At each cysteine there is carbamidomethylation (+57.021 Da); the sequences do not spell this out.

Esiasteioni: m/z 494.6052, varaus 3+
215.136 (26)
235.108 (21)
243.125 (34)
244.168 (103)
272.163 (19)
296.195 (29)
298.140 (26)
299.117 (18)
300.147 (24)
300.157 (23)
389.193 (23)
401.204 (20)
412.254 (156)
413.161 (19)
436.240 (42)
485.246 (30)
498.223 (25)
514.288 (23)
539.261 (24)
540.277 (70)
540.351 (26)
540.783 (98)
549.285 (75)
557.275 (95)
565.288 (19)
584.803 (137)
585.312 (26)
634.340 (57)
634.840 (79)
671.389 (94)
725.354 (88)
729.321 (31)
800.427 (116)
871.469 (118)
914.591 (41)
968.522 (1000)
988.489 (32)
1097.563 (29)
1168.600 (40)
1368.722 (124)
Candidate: ITVAEPAEMKPAPK (prob. 0.99)
PTMs: none
Chemical formula: C66H112N16O20S
Calculated mass: 1480.7960 Da
Mass error: -1.5 ppm
Intensity explained: 81%
Protein: Cell divisionFtsK/SpoIIIE (Amuc_2076, B2UPB4)
Measured neutral mass: 1480.794 Da
Order taken from the database: P11-A12, P13-K14
Fragment ions: y9 = 968.522, y4 = 412.254, y11²⁺ = 584.803, y13 = 1368.722, y8 = 871.469, y7 = 800.427, y2 = 244.168, int(PAEMK) = 557.275, y6 = 671.389, y12²⁺ M+1 = 634.840, y10²⁺ = 549.285, y10-H2O²⁺ = 540.277, y12²⁺ = 634.340, y8²⁺ = 436.240, y11 = 1168.600, y10 = 1097.563, b3-H2O = 296.195, b2 = 215.136, y5 = 540.351, int(AEP) = 298.140, b5 = 514.288, int(VAE) = 300.157, int(TVAE) = 401.204

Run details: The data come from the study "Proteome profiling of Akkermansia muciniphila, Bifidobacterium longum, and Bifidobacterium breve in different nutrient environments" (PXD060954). This one is from Akkermansia muciniphila ATCC BAA-835. Experimental condition: strain: ATCC BAA-835; treatment: monoculture; medium: BHI base medium; material: cell pellet; time: 24 h. For digestion, trypsin was used. MS used: timsTOF Pro.